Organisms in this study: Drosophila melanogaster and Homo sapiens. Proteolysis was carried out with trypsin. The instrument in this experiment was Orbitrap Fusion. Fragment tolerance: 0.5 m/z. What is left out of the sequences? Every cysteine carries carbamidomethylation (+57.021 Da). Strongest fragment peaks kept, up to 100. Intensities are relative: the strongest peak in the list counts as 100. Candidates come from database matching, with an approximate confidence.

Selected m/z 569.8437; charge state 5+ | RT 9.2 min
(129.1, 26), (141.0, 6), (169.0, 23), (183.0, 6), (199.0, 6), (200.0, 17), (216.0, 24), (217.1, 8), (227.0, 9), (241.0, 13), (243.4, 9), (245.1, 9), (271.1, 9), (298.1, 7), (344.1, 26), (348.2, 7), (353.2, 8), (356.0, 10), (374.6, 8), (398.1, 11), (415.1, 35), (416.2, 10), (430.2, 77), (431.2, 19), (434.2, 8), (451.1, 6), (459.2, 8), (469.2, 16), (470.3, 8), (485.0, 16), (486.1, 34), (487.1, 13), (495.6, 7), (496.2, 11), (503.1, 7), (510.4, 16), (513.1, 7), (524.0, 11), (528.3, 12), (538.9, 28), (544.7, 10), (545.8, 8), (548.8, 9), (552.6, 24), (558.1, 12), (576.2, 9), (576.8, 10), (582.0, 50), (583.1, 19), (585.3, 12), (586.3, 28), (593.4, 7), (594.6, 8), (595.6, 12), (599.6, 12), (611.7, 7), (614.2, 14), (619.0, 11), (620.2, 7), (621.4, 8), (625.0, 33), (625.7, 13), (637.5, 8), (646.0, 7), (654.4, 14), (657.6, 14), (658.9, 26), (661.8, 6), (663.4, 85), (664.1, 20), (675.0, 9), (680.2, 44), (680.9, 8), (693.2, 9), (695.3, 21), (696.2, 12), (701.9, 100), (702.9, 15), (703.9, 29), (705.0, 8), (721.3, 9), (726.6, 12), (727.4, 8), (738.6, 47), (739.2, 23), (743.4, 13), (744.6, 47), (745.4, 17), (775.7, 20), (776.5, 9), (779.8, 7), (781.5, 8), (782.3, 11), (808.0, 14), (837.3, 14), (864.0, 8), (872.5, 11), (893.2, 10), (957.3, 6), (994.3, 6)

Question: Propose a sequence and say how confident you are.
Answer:
1) SQQAAQEDDEEECRAENCHKPTGR (0.99)

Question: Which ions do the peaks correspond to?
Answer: 701.9: y(17) 3+, 663.4: y(16) 3+ or y(11) 2+, 430.2: y(4), 582.0: y(14) 3+, 744.6: y(18) 3+, 415.1: b(4), 486.1: b(5), 625.0: y(15) 3+, 344.1: b(3), 216.0: b(2), 695.3: y(6), 431.2: y(4) isotope, 808.0: y(13) 2+, 614.2: b(6), 743.4: y(12) 2+ or b(7), 487.1: b(5) isotope, 696.2: y(6) isotope, 558.1: y(5), 872.5: y(14) 2+, 398.1: b(4)-NH3, 416.2: b(4) isotope, 680.9: b(12) 2+, 348.2: y(6) 2+, 199.0: b(2)-NH3, 994.3: y(16) 2+

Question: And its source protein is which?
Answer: Lysine-specific demethylase 5 (Kdm5, Q9VMJ7, Drosophila melanogaster), residues 1744 to 1767.

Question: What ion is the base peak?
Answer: Identity of m/z 701.9: y(17) 3+ - the last 17 residues (DDEEECRAENCHKPTGR), charge 3+.